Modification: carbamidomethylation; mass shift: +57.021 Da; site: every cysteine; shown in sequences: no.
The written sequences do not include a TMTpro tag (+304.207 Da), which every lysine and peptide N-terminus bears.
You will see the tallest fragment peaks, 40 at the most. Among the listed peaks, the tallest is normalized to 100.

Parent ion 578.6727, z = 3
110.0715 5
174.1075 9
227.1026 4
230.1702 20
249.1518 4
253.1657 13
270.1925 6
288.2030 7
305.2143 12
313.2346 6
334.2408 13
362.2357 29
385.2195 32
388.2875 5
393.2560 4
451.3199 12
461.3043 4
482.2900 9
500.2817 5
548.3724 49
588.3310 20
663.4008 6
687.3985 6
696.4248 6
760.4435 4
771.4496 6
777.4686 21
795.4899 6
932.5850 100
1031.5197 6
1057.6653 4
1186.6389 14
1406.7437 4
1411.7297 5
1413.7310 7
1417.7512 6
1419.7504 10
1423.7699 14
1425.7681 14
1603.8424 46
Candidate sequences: {"GPEVDIRDPK": "99%"}
Elemental formula: C64[13C]14H130N16[15N]4O23; Matched intensity: 55%; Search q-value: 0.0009; Protein match: Neuroblast differentiation-associated protein AHNAK (AHNAK, Q09666); Location: 4624-4633; Protein's organism: Homo sapiens; Observed mass: 1732.996 Da
Fragment assignments: y5 = 932.59 | y2 = 548.37 | int DIR = 385.22 | b1 = 362.24 | b3 = 588.33 | b8 = 1186.64 | a1 = 334.24 | whole tag = 305.21 | y1 = 451.32 | b4 = 687.40 | y3 = 663.40 | int IR = 270.19 | int PE = 227.10

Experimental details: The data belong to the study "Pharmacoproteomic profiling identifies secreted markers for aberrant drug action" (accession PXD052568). Source species: Homo sapiens. The sample: strain: HepaRG. Proteins were cut into peptides with trypsin.